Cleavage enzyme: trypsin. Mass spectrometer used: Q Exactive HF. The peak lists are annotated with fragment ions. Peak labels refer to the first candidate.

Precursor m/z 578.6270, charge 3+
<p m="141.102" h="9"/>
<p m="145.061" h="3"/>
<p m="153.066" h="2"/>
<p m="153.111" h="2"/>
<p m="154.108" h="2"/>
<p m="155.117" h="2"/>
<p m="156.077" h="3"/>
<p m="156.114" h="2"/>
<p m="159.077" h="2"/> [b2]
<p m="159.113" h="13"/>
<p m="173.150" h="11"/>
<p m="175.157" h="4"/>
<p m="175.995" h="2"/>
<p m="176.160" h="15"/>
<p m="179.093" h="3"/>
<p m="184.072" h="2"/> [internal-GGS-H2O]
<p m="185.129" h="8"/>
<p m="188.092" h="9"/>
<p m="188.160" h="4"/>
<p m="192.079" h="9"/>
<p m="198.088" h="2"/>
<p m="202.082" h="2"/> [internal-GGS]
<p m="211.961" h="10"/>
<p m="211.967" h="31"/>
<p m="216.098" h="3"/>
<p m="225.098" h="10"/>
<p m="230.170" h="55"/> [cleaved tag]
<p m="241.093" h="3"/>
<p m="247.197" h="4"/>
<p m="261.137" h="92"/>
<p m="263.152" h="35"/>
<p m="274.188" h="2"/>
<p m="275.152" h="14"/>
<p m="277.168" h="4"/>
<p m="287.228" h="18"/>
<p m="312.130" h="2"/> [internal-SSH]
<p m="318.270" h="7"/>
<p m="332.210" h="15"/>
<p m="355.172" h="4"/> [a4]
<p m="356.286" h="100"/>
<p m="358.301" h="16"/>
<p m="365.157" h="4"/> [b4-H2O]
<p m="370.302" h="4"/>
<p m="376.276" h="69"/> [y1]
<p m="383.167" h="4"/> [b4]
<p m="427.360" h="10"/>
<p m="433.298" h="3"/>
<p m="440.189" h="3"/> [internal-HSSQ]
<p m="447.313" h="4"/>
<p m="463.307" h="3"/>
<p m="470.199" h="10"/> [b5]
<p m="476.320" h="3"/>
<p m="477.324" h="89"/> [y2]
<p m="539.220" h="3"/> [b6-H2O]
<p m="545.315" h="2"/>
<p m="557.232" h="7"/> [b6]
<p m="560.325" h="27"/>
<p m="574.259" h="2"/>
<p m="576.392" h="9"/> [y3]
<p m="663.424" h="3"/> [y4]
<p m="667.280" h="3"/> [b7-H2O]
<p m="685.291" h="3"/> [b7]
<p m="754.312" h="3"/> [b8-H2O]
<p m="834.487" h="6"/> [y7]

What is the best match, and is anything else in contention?
ASSHSSQSQGGGSVTK(tmt)
Confidence in the match: 0.99

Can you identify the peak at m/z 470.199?
The peak at m/z 470.199 comes from b5, that is, the first 5 residues (ASSHS), charge 1+.

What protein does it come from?
Prelamin-A/C (Lmna, P48678), residues 402 to 417.

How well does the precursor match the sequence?
The deviation from the calculated m/z of 578.6254 is +2.8 ppm.